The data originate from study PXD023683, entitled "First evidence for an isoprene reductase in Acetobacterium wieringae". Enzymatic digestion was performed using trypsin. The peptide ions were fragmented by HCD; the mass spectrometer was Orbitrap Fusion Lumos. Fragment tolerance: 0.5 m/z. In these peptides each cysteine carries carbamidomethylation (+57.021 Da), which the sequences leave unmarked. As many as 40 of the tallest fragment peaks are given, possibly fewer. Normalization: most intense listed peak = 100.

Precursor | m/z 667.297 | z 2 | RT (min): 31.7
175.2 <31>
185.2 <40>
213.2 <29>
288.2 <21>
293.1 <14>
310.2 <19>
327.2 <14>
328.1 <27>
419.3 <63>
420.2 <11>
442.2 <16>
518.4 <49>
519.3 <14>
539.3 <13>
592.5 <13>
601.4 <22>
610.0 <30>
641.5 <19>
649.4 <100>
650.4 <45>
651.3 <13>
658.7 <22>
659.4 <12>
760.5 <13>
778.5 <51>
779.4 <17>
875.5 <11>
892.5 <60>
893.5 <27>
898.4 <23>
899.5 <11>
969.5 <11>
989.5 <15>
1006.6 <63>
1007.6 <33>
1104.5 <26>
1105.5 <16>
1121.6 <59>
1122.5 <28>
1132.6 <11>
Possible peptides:
* DPDNNEMVMIR (prob. 0.99)
Mods: none; Elemental formula: C53H88N16O20S2; Calculated monoisotopic mass: 1332.5802 Da; Share of listed intensity explained: 87%; Order taken from the database: none
Fragment ions: 175.2 is y1, 185.2 is a2, 213.2 is b2, 288.2 is y2, 310.2 is b3-18, 328.1 is b3, 419.3 is y3, 420.2 is y3+i, 442.2 is b4, 518.4 is y4, 519.3 is y4+i, 539.3 is b5-17, 610.0 is y10^2, 649.4 is y5, 650.4 is y5+i, 760.5 is y6-18, 778.5 is y6, 779.4 is y6+i, 875.5 is y7-17, 892.5 is y7, 893.5 is y7+i, 898.4 is b8-17, 899.5 is b8-17+i, 989.5 is y8-17, 1006.6 is y8, 1007.6 is y8+i, 1104.5 is y9-17, 1105.5 is y9-17+i, 1121.6 is y9, 1122.5 is y9+i